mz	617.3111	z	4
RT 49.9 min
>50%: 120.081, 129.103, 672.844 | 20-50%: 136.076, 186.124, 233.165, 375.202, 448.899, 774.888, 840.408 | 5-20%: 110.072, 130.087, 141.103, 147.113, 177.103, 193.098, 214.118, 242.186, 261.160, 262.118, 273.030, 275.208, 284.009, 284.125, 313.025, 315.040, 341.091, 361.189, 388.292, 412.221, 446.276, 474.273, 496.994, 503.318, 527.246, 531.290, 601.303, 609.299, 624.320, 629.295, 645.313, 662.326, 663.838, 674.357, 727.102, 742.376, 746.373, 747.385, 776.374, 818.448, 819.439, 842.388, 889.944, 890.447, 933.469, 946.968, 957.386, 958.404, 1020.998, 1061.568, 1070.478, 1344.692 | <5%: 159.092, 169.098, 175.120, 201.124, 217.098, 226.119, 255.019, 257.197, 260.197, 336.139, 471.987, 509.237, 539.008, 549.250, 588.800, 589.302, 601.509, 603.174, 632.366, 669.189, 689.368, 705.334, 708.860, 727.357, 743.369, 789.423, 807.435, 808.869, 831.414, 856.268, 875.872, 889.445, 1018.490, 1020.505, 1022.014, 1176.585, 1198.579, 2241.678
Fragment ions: 120.081 = F immonium, 129.103 = y1-H2O, 130.087 = y1-NH3, 141.103 = int(PA-CO), 147.113 = y1, 159.092 = W immonium, 169.098 = int(PA), 214.118 = b3²⁺, 233.165 = int(IF-CO), 242.186 = int(IK), 257.197 = y2-H2O, 261.160 = int(IF), 262.118 = int(FN), 275.208 = y2, 284.125 = int(PAD), 336.139 = int(MGF), 361.189 = int(FNV), 375.202 = int(IFN), 388.292 = y3, 412.221 = int(PADK), 448.899 = y11³⁺, 474.273 = int(IFNV), 503.318 = y4, 527.246 = int(PADKD), 531.290 = y8²⁺, 588.800 = y9²⁺, 589.302 = y9²⁺ M+1, 601.303 = b10-H2O²⁺, 624.320 = y10²⁺, 632.366 = y5, 663.838 = y11-H2O²⁺, 672.844 = y11²⁺, 746.373 = y12²⁺, 774.888 = y13²⁺, 818.448 = y6, 831.414 = y14-H2O²⁺, 840.408 = y14²⁺, 889.944 = y15²⁺, 890.447 = y15²⁺ M+1, 933.469 = y7, 946.968 = y16²⁺, 1020.505 = y17²⁺, 1020.998 = y17²⁺ M+1, 1061.568 = y8, 1176.585 = y9, 1344.692 = y11
Putative peptide: (+42.01)-DRIFNVMGFPADKDWEDIKK
Assignment confidence: 99%
Alternative assignments: n/a
Formula: C112H168N28O33S; Monoisotopic mass: 2465.2049 Da; Share of listed intensity explained: 67%; Backbone bonds with an ion: 17 of 19; Source protein: Cyclin-dependent kinase 8 (CDK8, P49336); Location: 253-272; Species: Homo sapiens; Observed mass: 2465.215 Da; Stretches of unproven order: D1-I3

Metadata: The sample was prepared from Homo sapiens. The fragments were produced by HCD.